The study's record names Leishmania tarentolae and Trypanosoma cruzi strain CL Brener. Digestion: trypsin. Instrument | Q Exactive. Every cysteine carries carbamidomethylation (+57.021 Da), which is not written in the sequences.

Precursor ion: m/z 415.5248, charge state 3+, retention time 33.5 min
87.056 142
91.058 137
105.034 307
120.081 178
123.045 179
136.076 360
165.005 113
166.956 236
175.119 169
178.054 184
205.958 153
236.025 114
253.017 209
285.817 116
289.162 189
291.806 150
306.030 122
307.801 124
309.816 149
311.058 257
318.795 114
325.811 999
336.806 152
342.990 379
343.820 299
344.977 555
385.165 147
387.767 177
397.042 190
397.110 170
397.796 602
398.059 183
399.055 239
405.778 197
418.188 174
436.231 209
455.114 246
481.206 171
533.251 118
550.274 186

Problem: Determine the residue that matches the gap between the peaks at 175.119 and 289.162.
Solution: Between the peaks lies a gap of 114.043, matching asparagine (N), for which the residue mass is 114.043.

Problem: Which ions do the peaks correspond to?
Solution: 87.056 -> N immonium, 120.081 -> F immonium, 136.076 -> Y immonium, 175.119 -> y1, 289.162 -> y2, 418.188 -> b3, 436.231 -> y3, 533.251 -> y4-NH3, 550.274 -> y4

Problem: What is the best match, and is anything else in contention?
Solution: M[Oxidation]RNYNNFNR, probability 99%

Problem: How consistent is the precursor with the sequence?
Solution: The error is +0.7 ppm relative to the theoretical m/z of 415.5245.

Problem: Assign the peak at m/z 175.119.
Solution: That's y1 at m/z 175.119, in other words the last residue (R), charge 1+.

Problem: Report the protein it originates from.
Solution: Small ribosomal subunit protein uS4 (Tc00.1047053508543.30, Q4DSJ7, Trypanosoma cruzi), residues 1 to 9 (not unique: other genes encoding it, 3).

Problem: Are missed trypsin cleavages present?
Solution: No cut occurred after R2, so the count is 1.